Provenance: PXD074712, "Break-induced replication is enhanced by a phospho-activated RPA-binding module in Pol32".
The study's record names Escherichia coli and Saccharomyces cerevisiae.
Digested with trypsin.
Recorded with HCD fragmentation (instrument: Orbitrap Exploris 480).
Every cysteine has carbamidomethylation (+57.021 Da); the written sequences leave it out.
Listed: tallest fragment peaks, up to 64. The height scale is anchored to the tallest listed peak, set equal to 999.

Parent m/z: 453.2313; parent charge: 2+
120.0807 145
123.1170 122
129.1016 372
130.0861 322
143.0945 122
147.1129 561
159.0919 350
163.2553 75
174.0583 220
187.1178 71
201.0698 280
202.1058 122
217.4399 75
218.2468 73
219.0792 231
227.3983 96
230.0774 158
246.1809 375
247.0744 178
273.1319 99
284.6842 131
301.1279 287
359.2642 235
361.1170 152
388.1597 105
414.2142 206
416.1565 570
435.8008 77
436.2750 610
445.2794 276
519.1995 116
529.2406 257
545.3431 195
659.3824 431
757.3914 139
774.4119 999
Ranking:
1. MDNWIVK, secure
Monoisotopic mass: 904.4477 Da
Bonds covered: 6 of 6
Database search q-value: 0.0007
Species: Escherichia coli
Stretches of unproven order: none
Labelled peaks: y1-H2O 129.1016 | y1-NH3 130.0861 | y1 147.1129 | Imm-W 159.0919 | a2 219.0792 | internal DN 230.0774 | y2 246.1809 | b2 247.0744 | internal NW-CO 273.1319 | internal NW 301.1279 | y3 359.2642 | b3 361.1170 | internal NWI 414.2142 | internal DNW 416.1565 | internal DNWI 529.2406 | y4 545.3431 | y5 659.3824 | y6-NH3 757.3914 | y6 774.4119